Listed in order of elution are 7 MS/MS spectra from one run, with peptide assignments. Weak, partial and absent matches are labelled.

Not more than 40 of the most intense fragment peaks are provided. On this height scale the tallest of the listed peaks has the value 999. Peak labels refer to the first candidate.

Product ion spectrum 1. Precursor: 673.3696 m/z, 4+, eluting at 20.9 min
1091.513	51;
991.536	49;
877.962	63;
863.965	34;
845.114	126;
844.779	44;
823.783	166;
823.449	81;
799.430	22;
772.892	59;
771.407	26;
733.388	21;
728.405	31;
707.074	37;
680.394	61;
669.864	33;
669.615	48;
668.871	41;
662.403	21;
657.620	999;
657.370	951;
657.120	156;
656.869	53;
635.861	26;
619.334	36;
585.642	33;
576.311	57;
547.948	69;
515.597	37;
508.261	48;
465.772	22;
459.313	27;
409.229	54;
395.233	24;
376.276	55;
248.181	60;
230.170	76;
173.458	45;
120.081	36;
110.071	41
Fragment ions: 376.276 [y1], 409.229 [y6³⁺], 728.405 [y12³⁺], 508.261 [b2], 619.334 [b6²⁺], 668.871 [b7²⁺], 733.388 [b8²⁺], 657.370 [precursor-CH4SO⁴⁺], 230.170 [tag ion], 657.620 [precursor-CH4SO⁴⁺ 13C]
Proposed sequence: (tmt)-YDGK(tmt)WEVEEM(ox)K(tmt)ESK(tmt)
ID confidence: highly likely
Next best: nothing close

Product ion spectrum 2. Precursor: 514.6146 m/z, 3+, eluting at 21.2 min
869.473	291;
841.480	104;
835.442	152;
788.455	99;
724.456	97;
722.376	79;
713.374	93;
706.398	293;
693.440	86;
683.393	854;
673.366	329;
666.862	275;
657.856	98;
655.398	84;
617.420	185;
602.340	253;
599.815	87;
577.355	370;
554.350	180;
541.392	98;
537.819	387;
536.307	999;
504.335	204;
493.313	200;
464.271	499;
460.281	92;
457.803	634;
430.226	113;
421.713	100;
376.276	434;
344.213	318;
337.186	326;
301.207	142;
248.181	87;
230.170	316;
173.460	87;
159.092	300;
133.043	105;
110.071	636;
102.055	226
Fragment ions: 376.276 [y1], 536.307 [y2], 673.366 [y3], 337.186 [y3²⁺], 430.226 [y4²⁺], 599.815 [y7²⁺], 344.213 [b1], 554.350 [b3], 683.393 [b4], 869.473 [b5], 421.713 [y4-NH3²⁺], 655.398 [a4], 841.480 [a5], 102.055 [immonium E], 110.071 [immonium H], 133.043 [immonium C(cam)], 159.092 [immonium W], 230.170 [tag ion]
Proposed sequence: (tmt)-NPLEWHC(cam)K(tmt)
ID confidence: almost certain
Next best: nothing close

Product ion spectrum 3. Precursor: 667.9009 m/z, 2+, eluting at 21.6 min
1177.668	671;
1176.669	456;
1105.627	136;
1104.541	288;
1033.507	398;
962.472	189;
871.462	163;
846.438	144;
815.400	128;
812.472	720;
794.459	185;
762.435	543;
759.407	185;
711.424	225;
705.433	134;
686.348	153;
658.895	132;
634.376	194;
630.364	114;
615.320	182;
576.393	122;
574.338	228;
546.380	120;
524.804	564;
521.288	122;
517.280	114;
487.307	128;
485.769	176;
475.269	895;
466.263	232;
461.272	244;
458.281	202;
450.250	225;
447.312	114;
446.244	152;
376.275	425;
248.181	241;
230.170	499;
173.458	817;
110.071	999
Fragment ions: 376.275 [y1], 576.393 [y3], 705.433 [y4], 446.244 [b2], 517.280 [b3], 630.364 [b4], 759.407 [b5], 846.438 [b6], 658.895 [precursor-H2O²⁺], 230.170 [tag ion]
Proposed sequence: (tmt)-SEALESIK(tmt)
ID confidence: highly likely
Next best: nothing close

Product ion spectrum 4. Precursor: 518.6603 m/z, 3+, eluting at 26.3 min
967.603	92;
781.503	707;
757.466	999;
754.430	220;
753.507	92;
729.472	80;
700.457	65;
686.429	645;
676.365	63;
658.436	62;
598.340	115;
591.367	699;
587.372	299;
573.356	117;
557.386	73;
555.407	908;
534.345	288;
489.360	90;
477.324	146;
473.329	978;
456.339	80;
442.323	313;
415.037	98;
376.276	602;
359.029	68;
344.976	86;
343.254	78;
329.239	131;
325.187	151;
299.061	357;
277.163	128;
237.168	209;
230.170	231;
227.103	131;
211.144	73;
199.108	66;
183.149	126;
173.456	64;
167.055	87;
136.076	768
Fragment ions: 686.429 [y5], 343.254 [b1], 442.323 [b2], 555.407 [b3], 753.507 [b5], 230.170 [tag ion]
Proposed sequence: (tmt)-IVIPTDLERLR
ID confidence: more likely than not
Next best: nothing close

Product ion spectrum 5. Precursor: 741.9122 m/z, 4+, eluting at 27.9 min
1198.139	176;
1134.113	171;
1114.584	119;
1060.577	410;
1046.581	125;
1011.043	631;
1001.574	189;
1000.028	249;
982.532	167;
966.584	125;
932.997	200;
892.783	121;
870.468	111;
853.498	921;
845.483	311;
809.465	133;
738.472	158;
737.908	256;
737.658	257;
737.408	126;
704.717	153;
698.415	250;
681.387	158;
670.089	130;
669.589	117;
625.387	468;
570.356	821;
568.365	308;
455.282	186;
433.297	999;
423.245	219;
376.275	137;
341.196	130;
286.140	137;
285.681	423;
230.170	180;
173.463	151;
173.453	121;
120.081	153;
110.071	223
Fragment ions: 376.275 [y1], 433.297 [y2], 570.356 [y3], 285.681 [y3²⁺], 698.415 [y4], 845.483 [y5], 423.245 [y5²⁺], 1001.574 [y7], 809.465 [b14²⁺], 932.997 [b16²⁺], 982.532 [b17²⁺], 1011.043 [b18²⁺], 1060.577 [b19²⁺], 1134.113 [b20²⁺], 1198.139 [b21²⁺], 681.387 [y4-NH3], 341.196 [y4-NH3²⁺], 737.408 [precursor-H2O⁴⁺], 737.658 [precursor-NH3⁴⁺], 286.140 [internal GID], 110.071 [immonium H], 120.081 [immonium F], 230.170 [tag ion], 737.908 [precursor-NH3⁴⁺ 13C]
Proposed sequence: (ac)-AK(tmt)AAAIGIDLGTTYSC(cam)VGVFQHGK(tmt)
ID confidence: highly likely
Next best: nothing close

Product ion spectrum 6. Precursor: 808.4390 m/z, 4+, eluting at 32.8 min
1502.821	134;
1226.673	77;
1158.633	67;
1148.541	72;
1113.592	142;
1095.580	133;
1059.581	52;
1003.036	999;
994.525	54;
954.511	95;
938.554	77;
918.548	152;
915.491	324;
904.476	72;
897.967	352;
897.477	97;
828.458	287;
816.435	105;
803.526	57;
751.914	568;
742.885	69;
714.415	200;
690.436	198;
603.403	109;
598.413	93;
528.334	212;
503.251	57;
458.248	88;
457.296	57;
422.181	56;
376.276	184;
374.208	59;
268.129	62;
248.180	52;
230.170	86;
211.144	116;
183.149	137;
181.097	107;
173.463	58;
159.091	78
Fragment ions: 422.181 [y3], 1502.821 [y11], 751.914 [y11²⁺], 816.435 [y12²⁺], 897.967 [y13²⁺], 954.511 [y14²⁺], 1003.036 [y15²⁺], 1059.581 [y16²⁺], 1158.633 [y18²⁺], 457.296 [b2], 528.334 [b3], 714.415 [b4], 828.458 [b5], 915.491 [b6], 1113.592 [b8], 1226.673 [b9], 897.477 [b6-H2O], 994.525 [b7-H2O], 1095.580 [b8-H2O], 183.149 [internal LP-CO], 211.144 [internal LP], 374.208 [internal PIY], 503.251 [internal PIYE], 159.091 [immonium W], 230.170 [tag ion]
Proposed sequence: (tmt)-INAWNSPTLPIYEPGLK(tmt)EVVESC(cam)R
ID confidence: almost certain
Next best: nothing close

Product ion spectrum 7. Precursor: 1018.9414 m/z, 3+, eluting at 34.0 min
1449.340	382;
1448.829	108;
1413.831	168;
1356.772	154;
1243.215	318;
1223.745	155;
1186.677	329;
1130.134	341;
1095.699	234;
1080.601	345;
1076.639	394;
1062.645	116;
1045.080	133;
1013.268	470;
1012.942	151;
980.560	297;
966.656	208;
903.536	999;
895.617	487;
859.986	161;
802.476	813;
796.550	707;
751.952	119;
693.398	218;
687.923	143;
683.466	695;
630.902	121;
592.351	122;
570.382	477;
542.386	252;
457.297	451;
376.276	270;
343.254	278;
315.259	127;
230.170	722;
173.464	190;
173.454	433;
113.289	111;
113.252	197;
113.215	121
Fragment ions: 376.276 [y1], 592.351 [y3], 693.398 [y4], 903.536 [y6], 630.902 [y7²⁺], 687.923 [y8²⁺], 751.952 [y9²⁺], 802.476 [y10²⁺], 859.986 [y11²⁺], 980.560 [y14²⁺], 1045.080 [y15²⁺], 1080.601 [y16²⁺], 1130.134 [y17²⁺], 1186.677 [y18²⁺], 1243.215 [y19²⁺], 1356.772 [y21²⁺], 343.254 [b1], 457.297 [b2], 570.382 [b3], 683.466 [b4], 796.550 [b5], 895.617 [b6], 966.656 [b7], 1095.699 [b8], 1076.639 [b16²⁺], 315.259 [a1], 542.386 [a3], 1012.942 [precursor-H2O³⁺], 1013.268 [precursor-NH3³⁺], 230.170 [tag ion]
Proposed sequence: (tmt)-LNIIIVAEGAIDTQNK(tmt)PITSEK(tmt)
ID confidence: almost certain
Next best: nothing close

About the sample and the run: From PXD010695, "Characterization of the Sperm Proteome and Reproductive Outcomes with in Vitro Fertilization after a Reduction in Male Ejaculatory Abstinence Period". Sample from Homo sapiens. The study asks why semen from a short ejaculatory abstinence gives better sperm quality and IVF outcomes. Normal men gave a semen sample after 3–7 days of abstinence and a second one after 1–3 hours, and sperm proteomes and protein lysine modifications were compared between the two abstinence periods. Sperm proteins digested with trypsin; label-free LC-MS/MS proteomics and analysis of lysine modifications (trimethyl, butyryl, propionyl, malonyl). Experimental condition: material: sperm from semen; clinical group: normal. The peptides come from proteins digested with trypsin. Spectra were acquired by HCD fragmentation; the instrument was Orbitrap Fusion.